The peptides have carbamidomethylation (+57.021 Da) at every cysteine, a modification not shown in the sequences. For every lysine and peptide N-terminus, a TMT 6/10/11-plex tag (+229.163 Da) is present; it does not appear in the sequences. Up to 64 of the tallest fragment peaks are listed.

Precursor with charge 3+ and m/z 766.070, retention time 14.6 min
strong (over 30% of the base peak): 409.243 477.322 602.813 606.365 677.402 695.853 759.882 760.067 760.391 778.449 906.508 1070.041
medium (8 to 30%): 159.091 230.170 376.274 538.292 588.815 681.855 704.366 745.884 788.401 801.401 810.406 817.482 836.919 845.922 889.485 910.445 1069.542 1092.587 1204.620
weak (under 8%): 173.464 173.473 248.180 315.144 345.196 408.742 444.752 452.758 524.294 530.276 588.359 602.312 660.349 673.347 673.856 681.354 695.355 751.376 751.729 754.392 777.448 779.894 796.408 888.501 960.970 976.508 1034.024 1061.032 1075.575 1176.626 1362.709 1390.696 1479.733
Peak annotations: 159.091 is immonium W, 230.170 is intact tag, 315.144 is internal-WQ, 345.196 is b1, 376.274 is y1, 409.243 is b3++, 444.752 is y6-H2O++, 452.758 is b4++, 477.322 is y2, 538.292 is b6++, 588.359 is y3-H2O, 602.312 is y8-H2O++, 602.813 is b7++, 606.365 is y3, 677.402 is y4, 695.853 is b8++, 751.376 is b9-NH3++, 759.882 is b9++, 760.067 is p-H2O+++, 760.391 is p-NH3+++, 778.449 is y5, 801.401 is b10-H2O++, 810.406 is b10++, 817.482 is b3, 836.919 is b11-H2O++, 845.922 is b11++, 888.501 is y6-H2O, 889.485 is y6-NH3, 906.508 is y6, 910.445 is b12++, 960.970 is b13++, 976.508 is y13++, 1075.575 is b6, 1092.587 is y7, 1176.626 is a7, 1204.620 is b7, 1362.709 is a8, 1390.696 is b8, 1479.733 is y11
ID: DKDSGNEWQTAETK, probability 99%
Share of listed intensity explained: 80%; Bonds covered: 11 of 13; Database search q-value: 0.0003; Protein: Uncharacterized protein (CTHT_0025970, G0S697); Protein positions: 371-384; Neutral mass: 2295.188 Da

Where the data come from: Sample organism: Thermochaetoides thermophila. Experimental condition: strain: CGMCC 3.17990; material: mycelium; medium: CCM medium; time: 3 days growth; temperature: 30, 50 and 55 °C mixed in one TMT set; fraction: 6. The peptides result from digestion with trypsin. The instrument was Q Exactive Plus, and the fragmentation method was HCD.